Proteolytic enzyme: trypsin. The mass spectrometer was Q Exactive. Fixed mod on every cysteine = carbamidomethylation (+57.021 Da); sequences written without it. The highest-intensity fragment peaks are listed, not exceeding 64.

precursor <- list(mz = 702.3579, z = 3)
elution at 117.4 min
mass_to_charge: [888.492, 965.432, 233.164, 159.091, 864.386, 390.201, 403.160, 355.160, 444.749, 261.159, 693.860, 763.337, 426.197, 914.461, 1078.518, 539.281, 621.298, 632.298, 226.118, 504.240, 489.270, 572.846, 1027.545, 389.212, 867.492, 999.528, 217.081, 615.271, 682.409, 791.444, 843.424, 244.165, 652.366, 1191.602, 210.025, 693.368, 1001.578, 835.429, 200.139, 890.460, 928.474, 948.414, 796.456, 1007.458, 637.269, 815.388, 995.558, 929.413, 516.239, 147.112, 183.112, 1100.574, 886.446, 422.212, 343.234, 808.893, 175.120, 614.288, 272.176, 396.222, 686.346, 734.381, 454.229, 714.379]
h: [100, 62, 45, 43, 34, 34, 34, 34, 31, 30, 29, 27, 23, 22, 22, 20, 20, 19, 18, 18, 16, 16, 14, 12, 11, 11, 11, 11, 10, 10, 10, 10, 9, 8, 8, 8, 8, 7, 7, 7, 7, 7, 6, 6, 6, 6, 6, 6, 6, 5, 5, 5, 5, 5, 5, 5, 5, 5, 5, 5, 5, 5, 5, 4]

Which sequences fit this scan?
FLEVPQEALITTMQDNQK, 99%

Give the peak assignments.
y1+ = 147.11 | int. PQ = 226.12 | a2+ = 233.16 | b2+ = 261.16 | int. PQE = 355.16 | y3+ = 389.21 | b3+ = 390.20 | int. PQEA = 426.20 | int. EVPQ = 454.23 | b4+ = 489.27 | y4+ = 504.24 | int. PQEAL = 539.28 | y5-H2O+ = 614.29 | y5-NH3+ = 615.27 | y5+ = 632.30 | int. PQEALI = 652.37 | b6+ = 714.38 | y6+ = 763.34 | y14++ = 808.89 | b7+ = 843.42 | y7+ = 864.39 | b8+ = 914.46 | y8-NH3+ = 948.41 | y8+ = 965.43 | b9+ = 1027.55 | y9+ = 1078.52 | y10+ = 1191.60

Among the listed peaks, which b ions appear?
b2, b3, b4, b6, b7, b8 and b9.